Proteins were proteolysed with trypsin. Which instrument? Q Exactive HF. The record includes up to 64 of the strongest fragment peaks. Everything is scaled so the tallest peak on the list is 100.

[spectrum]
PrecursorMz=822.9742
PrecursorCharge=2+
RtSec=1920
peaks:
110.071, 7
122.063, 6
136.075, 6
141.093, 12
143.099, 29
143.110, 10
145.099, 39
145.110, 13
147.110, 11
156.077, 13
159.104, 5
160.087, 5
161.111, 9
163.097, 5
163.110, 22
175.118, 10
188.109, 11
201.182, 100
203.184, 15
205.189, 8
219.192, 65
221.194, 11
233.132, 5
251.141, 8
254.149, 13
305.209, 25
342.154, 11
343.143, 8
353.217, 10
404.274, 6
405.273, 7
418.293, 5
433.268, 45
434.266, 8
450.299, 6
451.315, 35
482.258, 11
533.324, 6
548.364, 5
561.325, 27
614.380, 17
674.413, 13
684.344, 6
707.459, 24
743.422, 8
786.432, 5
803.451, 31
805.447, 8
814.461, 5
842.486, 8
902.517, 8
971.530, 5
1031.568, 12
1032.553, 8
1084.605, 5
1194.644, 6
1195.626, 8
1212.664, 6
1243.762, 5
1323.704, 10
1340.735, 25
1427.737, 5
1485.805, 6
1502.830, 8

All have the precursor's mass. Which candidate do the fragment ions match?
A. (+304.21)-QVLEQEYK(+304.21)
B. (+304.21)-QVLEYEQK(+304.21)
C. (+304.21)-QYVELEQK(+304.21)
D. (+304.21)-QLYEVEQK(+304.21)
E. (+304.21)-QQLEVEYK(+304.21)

E ((+304.21)-QQLEVEYK(+304.21)). Matching b and y ions: 8 for A, 4 for B, 4 for C, 4 for D and 14 for E.

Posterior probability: 99%
Identified fragments:
immonium Y 136.075
intact tag 305.209
a1 405.273
b1 433.268
y1 451.315
a2 533.324
b2 561.325
y2 614.380
b3 674.413
y3 743.422
b4-NH3 786.432
b4 803.451
parent-NH3 2+ 814.461
y4 842.486
b5 902.517
y5 971.530
b6 1031.568
y6 1084.605
b7 1194.644
y7-NH3 1195.626
y7 1212.664